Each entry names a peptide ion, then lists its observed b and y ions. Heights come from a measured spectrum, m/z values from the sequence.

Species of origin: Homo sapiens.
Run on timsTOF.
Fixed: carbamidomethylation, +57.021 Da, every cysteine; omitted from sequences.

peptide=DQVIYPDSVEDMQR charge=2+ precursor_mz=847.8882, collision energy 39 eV
"244.093","790" (b2+)
"343.161","999" (b3+)
"434.218","286" (y3+)
"456.245","895" (b4+)
"549.245","179" (y4+)
"619.309","553" (b5+)
"678.288","239" (y5+)
"777.356","118" (y6+)
"864.388","184" (y7+)
"979.415","369" (y8+)
"1017.489","151" (b9+)
"1076.468","677" (y9+)
"1239.531","666" (y10+)
"1352.615","132" (y11+)
"1451.683","201" (y12+)

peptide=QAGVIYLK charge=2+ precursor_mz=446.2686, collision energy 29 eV
"257.124","455" (b3+)
"260.197","352" (y2+)
"423.260","999" (y3+)
"469.277","284" (b5+)
"536.344","388" (y4+)
"632.340","363" (b6+)
"635.413","231" (y5+)
"692.434","686" (y6+)
"745.424","235" (b7+)
"763.471","260" (y7+)

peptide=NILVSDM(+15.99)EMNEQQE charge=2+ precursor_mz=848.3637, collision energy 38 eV
"341.218","613" (b3+)
"404.178","340" (y3+)
"440.287","999" (b4+)
"918.424","431" (b8+)
"1049.464","696" (b9+)
"1256.441","333" (y10+)
"1292.550","348" (b11+)
"1355.509","636" (y11+)

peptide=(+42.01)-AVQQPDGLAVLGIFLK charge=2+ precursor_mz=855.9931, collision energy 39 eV
"213.123","179" (b2+)
"341.182","999" (b3+)
"407.265","198" (y3+)
"469.241","566" (b4+)
"520.349","238" (y4+)
"577.371","184" (y5+)
"690.455","369" (y6+)
"738.342","115" (b7+)
"789.523","150" (y7+)
"851.426","195" (b8+)
"860.560","347" (y8+)
"922.463","195" (b9+)
"973.644","297" (y9+)
"1021.531","104" (b10+)
"1030.666","56" (y10+)
"1134.615","393" (b11+)
"1191.637","80" (b12+)
"1242.746","342" (y12+)
"1304.721","224" (b13+)
"1370.804","85" (y13+)
"1597.931","128" (y15+)

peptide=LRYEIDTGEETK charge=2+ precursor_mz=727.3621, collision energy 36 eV
"506.246","440" (y4+)
"562.298","450" (b4+)
"563.267","639" (y5+)
"664.315","999" (y6+)
"675.382","509" (b5+)
"779.342","939" (y7+)
"790.409","899" (b6+)
"892.426","559" (y8+)
"1077.521","410" (b9+)
"1206.564","829" (b10+)
"1307.611","470" (b11+)

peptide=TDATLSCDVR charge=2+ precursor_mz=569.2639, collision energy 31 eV
"217.082","222" (b2+)
"274.187","490" (y2+)
"288.119","328" (b3+)
"389.167","282" (b4+)
"389.214","161" (y3+)
"502.251","107" (b5+)
"549.245","348" (y4+)
"589.283","288" (b6+)
"636.277","999" (y5+)
"749.313","138" (b7+)
"749.361","913" (y6+)
"850.409","662" (y7+)
"864.340","150" (b8+)
"921.446","403" (y8+)
"963.409","150" (b9+)
"1036.473","331" (y9+)

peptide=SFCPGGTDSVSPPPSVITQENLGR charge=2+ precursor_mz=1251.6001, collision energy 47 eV
"588.310","454" (y5+)
"707.282","224" (b7+)
"822.309","139" (b8+)
"909.341","266" (b9+)
"930.500","236" (y8+)
"1008.409","133" (b10+)
"1095.441","799" (b11+)
"1289.547","236" (b13+)
"1407.759","999" (y13+)

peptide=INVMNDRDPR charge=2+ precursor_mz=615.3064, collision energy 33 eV
"228.134","473" (b2+)
"272.172","999" (y2+)
"458.243","445" (b4+)
"572.286","265" (b5+)
"843.414","270" (b7+)
"958.441","805" (b8+)

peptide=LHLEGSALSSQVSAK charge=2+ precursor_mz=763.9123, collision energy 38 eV
"251.150","921" (b2+)
"305.182","672" (y3+)
"364.234","413" (b3+)
"404.250","525" (y4+)
"493.277","301" (b4+)
"550.298","999" (b5+)
"619.341","896" (y6+)
"637.330","956" (b6+)
"706.373","723" (y7+)
"708.367","542" (b7+)
"819.457","413" (y8+)
"821.452","646" (b8+)
"890.494","508" (y9+)
"908.484","646" (b9+)
"977.526","672" (y10+)
"1034.548","413" (y11+)
"1123.574","456" (b11+)
"1163.590","396" (y12+)
"1222.643","396" (b12+)
"1276.674","413" (y13+)
"1380.712","370" (b14+)